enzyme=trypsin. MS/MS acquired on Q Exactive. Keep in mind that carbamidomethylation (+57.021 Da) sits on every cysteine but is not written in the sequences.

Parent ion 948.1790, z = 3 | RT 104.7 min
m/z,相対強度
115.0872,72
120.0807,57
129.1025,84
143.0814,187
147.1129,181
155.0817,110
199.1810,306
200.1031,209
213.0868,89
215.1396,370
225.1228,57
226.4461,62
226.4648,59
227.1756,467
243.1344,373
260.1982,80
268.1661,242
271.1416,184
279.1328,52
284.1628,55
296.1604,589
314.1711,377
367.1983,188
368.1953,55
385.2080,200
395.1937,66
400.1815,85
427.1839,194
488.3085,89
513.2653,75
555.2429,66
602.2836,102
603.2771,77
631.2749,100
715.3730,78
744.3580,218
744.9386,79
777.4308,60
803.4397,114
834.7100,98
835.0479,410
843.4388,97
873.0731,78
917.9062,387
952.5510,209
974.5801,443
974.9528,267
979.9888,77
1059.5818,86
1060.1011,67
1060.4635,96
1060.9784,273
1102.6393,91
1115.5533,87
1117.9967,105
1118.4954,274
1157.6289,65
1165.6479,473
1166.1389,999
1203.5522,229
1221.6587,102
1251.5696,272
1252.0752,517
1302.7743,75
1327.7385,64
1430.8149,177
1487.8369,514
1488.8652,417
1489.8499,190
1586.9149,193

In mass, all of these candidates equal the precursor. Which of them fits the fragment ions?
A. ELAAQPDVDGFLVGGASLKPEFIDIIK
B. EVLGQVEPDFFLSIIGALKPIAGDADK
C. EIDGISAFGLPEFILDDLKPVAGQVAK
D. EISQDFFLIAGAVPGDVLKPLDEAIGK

ELAAQPDVDGFLVGGASLKPEFIDIIK, listed as A. Count the b and y ions that match: 15 for A, 1 for B, 2 for C and 2 for D.

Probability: 0.99
Ion assignments: 120.0807: imm(F); 129.1025: y1-H2O; 147.1129: y1; 215.1396: a2; 225.1228: b2-H2O; 243.1344: b2; 260.1982: y2; 271.1416: internal AAQ; 296.1604: b3-H2O; 314.1711: b3; 367.1983: b4-H2O; 368.1953: internal AAQP; 385.2080: b4; 427.1839: internal PDVD; 488.3085: y4; 513.2653: b5; 602.2836: internal PEFID; 631.2749: internal PDVDGF; 952.5510: y18++; 1059.5818: y20++; 1102.6393: y9; 1165.6479: y22++; 1302.7743: y11; 1430.8149: y13; 1487.8369: y14; 1586.9149: y15